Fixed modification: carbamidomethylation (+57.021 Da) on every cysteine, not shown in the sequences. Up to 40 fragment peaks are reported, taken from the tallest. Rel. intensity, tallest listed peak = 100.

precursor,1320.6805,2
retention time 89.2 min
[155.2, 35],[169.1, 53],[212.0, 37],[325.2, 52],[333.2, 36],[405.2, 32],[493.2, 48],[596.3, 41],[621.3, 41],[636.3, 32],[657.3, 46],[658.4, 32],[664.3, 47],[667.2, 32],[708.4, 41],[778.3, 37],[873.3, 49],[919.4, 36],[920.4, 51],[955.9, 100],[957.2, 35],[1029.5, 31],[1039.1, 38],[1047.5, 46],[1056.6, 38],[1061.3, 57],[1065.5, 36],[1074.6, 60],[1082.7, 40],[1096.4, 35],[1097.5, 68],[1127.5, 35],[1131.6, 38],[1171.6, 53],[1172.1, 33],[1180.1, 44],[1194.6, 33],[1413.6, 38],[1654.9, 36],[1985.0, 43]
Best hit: APLPNLEALHQVEIELSEHALTTD (good, 90%)
Calculated monoisotopic mass: 2639.3443 Da
Precursor error: +0.8 ppm
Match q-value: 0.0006
Specificity: one end was not made by the enzyme
Order not fixed by the main ion series: A1-P2, L6-L9, Q11-E15, S17-E18, H19-D24
Assigned peaks: 169.1 b2 | 493.2 b5 | 657.3 y6 | 873.3 y8 | 919.4 b9 | 1056.6 b10 | 1074.6 y19++ | 1131.6 y20++ | 1180.1 y21++ | 1654.9 b15

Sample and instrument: Proteins were cut into peptides with trypsin. The fragments were produced by HCD. Fragment masses are of low resolution, good to about 0.5 m/z.